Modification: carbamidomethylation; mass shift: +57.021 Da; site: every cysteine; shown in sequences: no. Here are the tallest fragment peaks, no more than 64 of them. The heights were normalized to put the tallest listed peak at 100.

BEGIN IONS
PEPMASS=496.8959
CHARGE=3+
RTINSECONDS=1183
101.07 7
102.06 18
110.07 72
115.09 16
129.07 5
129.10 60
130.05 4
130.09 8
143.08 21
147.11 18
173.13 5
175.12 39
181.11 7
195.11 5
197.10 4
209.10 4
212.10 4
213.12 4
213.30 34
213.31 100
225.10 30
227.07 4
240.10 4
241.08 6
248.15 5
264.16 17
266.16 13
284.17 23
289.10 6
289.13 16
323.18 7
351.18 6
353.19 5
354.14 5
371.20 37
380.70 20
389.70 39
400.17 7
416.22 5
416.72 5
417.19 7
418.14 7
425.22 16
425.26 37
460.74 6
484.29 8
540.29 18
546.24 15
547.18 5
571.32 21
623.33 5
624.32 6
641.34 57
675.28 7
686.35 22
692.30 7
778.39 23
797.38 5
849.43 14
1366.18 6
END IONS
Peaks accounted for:
ion	m/z
y1	147.11
y2	284.17
y3	371.20
y4	484.29
y5	571.32
y6	686.35
b2	289.13
b3	417.19
b4	546.24
b5	675.28
y1-H2O	129.10
y1-NH3	130.09
y2-H2O	266.16
y3-H2O	353.19
y7-NH3	797.38
b3-NH3	400.17
internal CQE	418.14
internal CQEE	547.18
immonium Q	101.07
immonium E	102.06
immonium H	110.07
Best hit: KCQEEQDSLSHK (99%)
Molecular formula: C59H97N19O24S | Calculated mass: 1487.6675 Da | Mass error: -1.1 ppm | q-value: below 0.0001 | Stretches of unproven order: K1-C2

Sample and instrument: Conditions of this sample: material: SDS-PAGE gel band of immunoprecipitate; treatment: immunoprecipitation with monoclonal antibody; extract: antibody pull-down, in-gel digest. Enzyme: trypsin. The peptide ions were fragmented by HCD.